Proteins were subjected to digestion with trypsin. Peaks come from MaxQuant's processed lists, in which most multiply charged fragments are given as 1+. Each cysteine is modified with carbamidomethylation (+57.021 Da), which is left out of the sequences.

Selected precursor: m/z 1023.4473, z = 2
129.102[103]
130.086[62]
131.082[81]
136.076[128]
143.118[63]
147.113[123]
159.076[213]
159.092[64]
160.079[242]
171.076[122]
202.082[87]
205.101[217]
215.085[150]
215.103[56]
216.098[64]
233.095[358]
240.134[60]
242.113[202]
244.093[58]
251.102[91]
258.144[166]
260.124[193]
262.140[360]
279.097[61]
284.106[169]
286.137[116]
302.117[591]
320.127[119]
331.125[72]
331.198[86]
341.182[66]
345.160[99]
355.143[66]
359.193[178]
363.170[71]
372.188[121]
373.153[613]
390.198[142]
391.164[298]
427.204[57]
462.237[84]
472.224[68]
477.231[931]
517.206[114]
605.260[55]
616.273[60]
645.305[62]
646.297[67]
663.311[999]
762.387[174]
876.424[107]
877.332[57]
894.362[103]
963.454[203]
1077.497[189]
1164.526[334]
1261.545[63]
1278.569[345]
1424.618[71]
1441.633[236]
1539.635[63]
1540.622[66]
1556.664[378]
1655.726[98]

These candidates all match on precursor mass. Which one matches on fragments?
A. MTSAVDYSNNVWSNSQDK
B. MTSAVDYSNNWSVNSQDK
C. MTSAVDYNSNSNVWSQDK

C. Compare the matched b and y ions: 14 for A, 14 for B and 17 for C.

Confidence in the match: very strong, 99%
Marked peaks:
y1	147.113
y2	262.140
y3	390.198
y4	477.231
y5	663.311
y7	876.424
y8	963.454
y9	1077.497
y10	1164.526
y11	1278.569
y12	1441.633
y13	1556.664
y14	1655.726
b2	233.095
b3	320.127
b4	391.164
b6	605.260
y1-H2O	129.102
y1-NH3	130.086
y3-H2O	372.188
y5-H2O	645.305
y11-NH3	1261.545
y12-NH3	1424.618
y13-NH3	1539.635
b2-H2O	215.085
b3-H2O	302.117
b4-H2O	373.153
b5-H2O	472.224
a2	205.101
a4	363.170
internal SA-CO	131.082
internal SA	159.076
internal NS	202.082
internal VD	215.103
internal SQ	216.098
internal SAV-H2O	240.134
internal TSA-H2O	242.113
internal QD	244.093
internal DY-CO	251.102
internal SAV	258.144
internal TSA	260.124
internal DY	279.097
internal AVD	286.137
internal SQD	331.125
internal TSAV	359.193
internal WSQD	517.206
immonium Y	136.076
immonium W	159.092